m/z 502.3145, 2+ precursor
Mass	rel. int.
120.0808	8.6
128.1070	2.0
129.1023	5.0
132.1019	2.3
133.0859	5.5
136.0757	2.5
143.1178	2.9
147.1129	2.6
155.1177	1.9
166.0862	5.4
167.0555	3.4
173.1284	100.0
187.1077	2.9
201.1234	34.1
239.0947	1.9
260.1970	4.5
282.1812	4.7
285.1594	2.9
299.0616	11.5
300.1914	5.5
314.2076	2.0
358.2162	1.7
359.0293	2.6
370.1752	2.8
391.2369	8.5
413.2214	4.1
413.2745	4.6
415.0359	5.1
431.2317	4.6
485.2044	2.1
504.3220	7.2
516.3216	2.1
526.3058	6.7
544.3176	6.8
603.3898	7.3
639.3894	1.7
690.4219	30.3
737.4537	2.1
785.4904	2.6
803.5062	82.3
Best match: TVLSVLMLK
Estimated confidence: very high
Runners-up: n/a
Mods: none
Molecular formula: C46H86N10O12S
Precursor error: -0.3 ppm
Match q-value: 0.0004
Protein match: GDNF family receptor alpha-2 (GFRA2, O00451)
Order not shown by the fragments: T1-V2
Annotated peaks: 173.13 a(2), 803.51 y(7), 201.12 b(2), 690.42 y(6), 391.24 y(3), 603.39 y(5), 504.32 y(4), 300.19 internal VLS, 129.10 y(1)-H2O, 282.18 internal VLS-H2O, 413.27 internal LSVL, 431.23 internal SVLM, 260.20 y(2), 187.11 internal SV, 785.49 y(7)-H2O, 147.11 y(1), 314.21 b(3), 358.22 internal LML

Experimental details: The sample under study is from Homo sapiens. Sample details: extract: HLA-I bound peptides (immunoprecipitation). The peptides under study were measured in the absence of a protease digestion step. For these measurements the instrument was Orbitrap Fusion Lumos and fragmentation was done by HCD.